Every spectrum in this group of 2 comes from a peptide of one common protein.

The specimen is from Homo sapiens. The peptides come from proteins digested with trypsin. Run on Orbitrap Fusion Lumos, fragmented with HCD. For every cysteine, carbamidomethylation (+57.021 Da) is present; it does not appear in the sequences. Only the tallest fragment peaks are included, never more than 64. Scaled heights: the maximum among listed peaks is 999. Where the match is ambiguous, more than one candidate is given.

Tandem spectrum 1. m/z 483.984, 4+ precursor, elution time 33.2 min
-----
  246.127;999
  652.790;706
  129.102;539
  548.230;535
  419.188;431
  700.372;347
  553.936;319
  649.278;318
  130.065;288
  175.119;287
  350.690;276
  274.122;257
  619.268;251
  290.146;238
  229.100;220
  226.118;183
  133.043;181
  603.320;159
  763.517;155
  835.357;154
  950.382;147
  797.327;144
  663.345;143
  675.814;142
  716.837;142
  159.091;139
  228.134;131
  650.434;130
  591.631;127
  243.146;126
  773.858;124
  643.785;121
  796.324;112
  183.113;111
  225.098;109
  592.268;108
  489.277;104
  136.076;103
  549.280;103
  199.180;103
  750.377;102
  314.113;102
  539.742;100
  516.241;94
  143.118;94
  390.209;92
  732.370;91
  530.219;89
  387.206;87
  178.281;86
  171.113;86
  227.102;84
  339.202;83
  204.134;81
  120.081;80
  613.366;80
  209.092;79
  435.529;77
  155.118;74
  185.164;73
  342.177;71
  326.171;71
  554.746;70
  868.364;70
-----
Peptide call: CLLNKPEKDWTEEDR (confident)
Fragment ions: 133.043 is a1 | 159.091 is imm W | 175.119 is y1 | 209.092 is internal PE-H2O | 227.102 is internal PE | 228.134 is internal LN | 243.146 is internal NK | 246.127 is a2 | 274.122 is b2 | 290.146 is y2 | 387.206 is b3 | 419.188 is y3 | 435.529 is y10^3 | 516.241 is y12^3 | 530.219 is y4-H2O | 539.742 is y8^2 | 548.230 is y4 | 553.936 is y13^3 | 591.631 is y14^3 | 643.785 is y10-H2O^2 | 649.278 is y5 | 652.790 is y10^2 | 716.837 is y11^2 | 773.858 is y12^2 | 835.357 is y6 | 950.382 is y7

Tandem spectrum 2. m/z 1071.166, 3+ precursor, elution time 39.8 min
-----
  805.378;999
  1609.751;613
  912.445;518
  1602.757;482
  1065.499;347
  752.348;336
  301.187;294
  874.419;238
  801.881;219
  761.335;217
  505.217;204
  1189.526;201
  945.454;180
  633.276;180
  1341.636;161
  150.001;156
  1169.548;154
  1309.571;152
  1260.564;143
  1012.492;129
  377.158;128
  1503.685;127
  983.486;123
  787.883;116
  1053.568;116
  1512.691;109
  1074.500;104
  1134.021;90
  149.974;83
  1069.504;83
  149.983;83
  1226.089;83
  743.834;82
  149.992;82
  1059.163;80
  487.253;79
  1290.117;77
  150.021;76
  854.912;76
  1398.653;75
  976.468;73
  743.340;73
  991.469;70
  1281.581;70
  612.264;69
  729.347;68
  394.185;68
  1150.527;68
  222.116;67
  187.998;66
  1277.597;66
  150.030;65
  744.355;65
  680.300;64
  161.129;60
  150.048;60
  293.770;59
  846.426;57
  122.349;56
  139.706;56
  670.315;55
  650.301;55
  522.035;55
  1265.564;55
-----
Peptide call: (pyro)-QQHQQQLAEDAKDVPGGGPSSSAPAGAEADGPK (confident)
Fragment ions: 301.187 is y3 | 377.158 is b3 | 394.185 is internal QHQ | 487.253 is y5 | 505.217 is b4 | 633.276 is b5 | 743.340 is b13-H2O^2 | 743.834 is b13-NH3^2 | 744.355 is y8 | 752.348 is b13^2 | 761.335 is b6 | 801.881 is b14^2 | 805.378 is y19^2 | 846.426 is a7 | 854.912 is y20^2 | 874.419 is b7 | 912.445 is y10 | 945.454 is b8 | 976.468 is y22^2 | 983.486 is y11 | 991.469 is y31^3 | 1065.499 is prec-NH3^3 | 1069.504 is y24^2 | 1074.500 is b9 | 1134.021 is y25^2 | 1150.527 is b23^2 | 1169.548 is y26^2 | 1189.526 is b10 | 1226.089 is y27^2 | 1260.564 is b11 | 1290.117 is y28^2 | 1341.636 is y15 | 1398.653 is y16 | 1503.685 is b13 | 1512.691 is y18 | 1602.757 is b14 | 1609.751 is y19

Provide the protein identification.
MICAL-like protein 1 (MICALL1, Q8N3F8).

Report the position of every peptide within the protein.
QQHQQQLAEDAKDVPGGGPSSSAPAGAEADGPK (239-271), CLLNKPEKDWTEEDR (764-778).

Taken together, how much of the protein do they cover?
Together they cover 48 out of 863 residues (6%).